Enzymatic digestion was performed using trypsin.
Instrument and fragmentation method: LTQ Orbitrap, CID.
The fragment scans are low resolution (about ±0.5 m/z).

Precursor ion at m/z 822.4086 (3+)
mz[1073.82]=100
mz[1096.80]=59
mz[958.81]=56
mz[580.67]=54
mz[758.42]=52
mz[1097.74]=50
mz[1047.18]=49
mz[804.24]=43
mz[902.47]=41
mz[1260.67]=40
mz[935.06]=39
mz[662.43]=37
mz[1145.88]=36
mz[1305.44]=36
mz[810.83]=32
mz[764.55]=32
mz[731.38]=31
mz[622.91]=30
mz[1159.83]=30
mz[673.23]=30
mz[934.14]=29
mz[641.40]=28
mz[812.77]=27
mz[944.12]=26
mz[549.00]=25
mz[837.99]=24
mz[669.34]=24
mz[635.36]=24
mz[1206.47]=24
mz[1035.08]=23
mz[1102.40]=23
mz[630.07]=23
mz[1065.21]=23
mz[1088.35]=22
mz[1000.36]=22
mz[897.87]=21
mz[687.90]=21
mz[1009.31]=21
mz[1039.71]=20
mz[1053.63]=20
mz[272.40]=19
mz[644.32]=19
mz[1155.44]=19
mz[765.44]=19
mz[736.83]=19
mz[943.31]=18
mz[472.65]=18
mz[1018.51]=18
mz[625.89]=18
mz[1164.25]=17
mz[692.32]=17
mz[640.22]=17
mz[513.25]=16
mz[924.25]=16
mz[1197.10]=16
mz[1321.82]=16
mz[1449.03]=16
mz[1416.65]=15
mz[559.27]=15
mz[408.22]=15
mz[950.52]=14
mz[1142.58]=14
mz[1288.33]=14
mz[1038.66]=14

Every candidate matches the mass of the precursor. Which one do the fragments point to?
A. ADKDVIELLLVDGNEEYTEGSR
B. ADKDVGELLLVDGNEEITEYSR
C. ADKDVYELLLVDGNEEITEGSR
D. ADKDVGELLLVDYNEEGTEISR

The answer is C.

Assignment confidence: near certain
Interpreted peaks: y5 = 549.00; y11 = 1206.47; y12 = 1305.44; y18^2 = 1018.51; b8 = 934.14; b9 = 1047.18; b10^2 = 580.67; b11^2 = 630.07; b12^2 = 687.90; b15^2 = 837.99; b16^2 = 902.47; b17^2 = 958.81; b19^2 = 1073.82; b20^2 = 1102.40; b21^2 = 1145.88; b18-H2O^2 = 1000.36; b18^2 or y18-H2O^2 = 1009.31